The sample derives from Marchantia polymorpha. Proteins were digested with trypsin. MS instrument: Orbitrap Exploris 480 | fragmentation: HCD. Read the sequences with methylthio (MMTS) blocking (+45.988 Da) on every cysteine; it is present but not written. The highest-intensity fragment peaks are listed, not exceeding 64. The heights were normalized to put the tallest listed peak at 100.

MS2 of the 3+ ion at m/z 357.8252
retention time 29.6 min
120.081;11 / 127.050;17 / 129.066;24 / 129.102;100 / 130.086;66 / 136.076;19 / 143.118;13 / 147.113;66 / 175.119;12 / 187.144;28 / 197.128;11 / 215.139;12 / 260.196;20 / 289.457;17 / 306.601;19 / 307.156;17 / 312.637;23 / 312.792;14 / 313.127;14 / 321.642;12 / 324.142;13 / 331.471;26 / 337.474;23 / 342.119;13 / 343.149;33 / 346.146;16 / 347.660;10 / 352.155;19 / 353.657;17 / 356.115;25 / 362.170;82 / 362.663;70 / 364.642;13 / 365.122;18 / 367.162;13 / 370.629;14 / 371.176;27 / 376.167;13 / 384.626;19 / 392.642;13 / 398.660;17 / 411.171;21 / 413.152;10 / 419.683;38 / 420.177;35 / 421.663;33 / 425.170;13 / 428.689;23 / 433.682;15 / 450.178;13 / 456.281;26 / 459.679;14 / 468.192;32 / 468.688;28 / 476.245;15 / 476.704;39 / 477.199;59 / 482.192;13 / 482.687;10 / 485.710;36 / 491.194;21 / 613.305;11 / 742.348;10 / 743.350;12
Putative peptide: TNDVSEQIK and a calcium ion in place of two protons (+37.947 Da), position not fixed by the fragments
Confidence: 0.90
Could also be: none close
Ions assigned: y1-H2O 129.102, y1-NH3 130.086, y1 147.113, y2 260.196, y5-H2O^2 312.637, y5-NH3^2 313.127, y5^2 321.642, y8^3 324.142, y6-H2O^2 362.170, y6-NH3^2 362.663, y6^2 371.176, y7-H2O^2 419.683, y7-NH3^2 420.177, y7^2 428.689, y8-H2O^2 476.704, y8-NH3^2 477.199, y8^2 485.710